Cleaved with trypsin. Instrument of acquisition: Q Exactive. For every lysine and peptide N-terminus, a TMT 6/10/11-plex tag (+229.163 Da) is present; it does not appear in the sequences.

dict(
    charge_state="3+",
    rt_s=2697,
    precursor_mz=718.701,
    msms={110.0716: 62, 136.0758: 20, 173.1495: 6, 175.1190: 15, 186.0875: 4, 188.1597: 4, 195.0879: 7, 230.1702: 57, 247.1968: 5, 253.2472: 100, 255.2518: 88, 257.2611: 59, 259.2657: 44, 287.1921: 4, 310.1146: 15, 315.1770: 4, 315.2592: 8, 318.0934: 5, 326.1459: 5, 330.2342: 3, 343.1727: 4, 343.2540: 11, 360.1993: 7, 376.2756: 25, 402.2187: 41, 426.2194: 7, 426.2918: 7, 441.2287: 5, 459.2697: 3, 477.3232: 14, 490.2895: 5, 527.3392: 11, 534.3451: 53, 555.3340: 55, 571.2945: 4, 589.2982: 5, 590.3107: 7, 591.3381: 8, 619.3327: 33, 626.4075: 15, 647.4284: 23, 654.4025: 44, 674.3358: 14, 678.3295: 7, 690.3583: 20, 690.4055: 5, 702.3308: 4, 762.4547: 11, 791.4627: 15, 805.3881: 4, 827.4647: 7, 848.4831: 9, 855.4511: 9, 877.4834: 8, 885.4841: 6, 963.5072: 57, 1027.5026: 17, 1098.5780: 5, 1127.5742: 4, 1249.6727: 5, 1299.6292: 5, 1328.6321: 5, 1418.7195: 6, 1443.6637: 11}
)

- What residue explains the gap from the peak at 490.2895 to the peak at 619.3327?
  The distance between the peaks is 129.0432, which fits the residue mass of glutamate (E), 129.0426.

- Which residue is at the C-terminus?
  K (lysine).

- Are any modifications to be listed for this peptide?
  Yes, namely oxidation on M2.

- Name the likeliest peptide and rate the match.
  LM(+15.99)EVHGDYSDDIGTK [99%]

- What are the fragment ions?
  m/z 376.2756: y1
m/z 477.3232: y2
m/z 534.3451: y3
m/z 647.4284: y4
m/z 762.4547: y5
m/z 877.4834: y6
m/z 1127.5742: y8
m/z 1299.6292: y10
m/z 343.2540: b1
m/z 490.2895: b2
m/z 619.3327: b3
m/z 855.4511: b5
m/z 1027.5026: b7
m/z 426.2918: b2-CH4SO
m/z 555.3340: b3-CH4SO
m/z 654.4025: b4-CH4SO
m/z 791.4627: b5-CH4SO
m/z 848.4831: b6-CH4SO
m/z 963.5072: b7-CH4SO
m/z 1328.6321: b10-CH4SO
m/z 1443.6637: b11-CH4SO
m/z 315.2592: a1
m/z 591.3381: a3
m/z 827.4647: a5
m/z 310.1146: HGD internal
m/z 318.0934: SDD internal
m/z 110.0716: immonium H
m/z 136.0758: immonium Y
m/z 230.1702: tag ion

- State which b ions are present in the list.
  b1, b2, b3, b5 and b7.

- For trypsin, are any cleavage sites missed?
  Missed cleavages: none.

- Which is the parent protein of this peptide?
  Small ribosomal subunit protein eS1 (KIW84_065565, A0A9D4WH73, Pisum sativum), residues 228 to 242.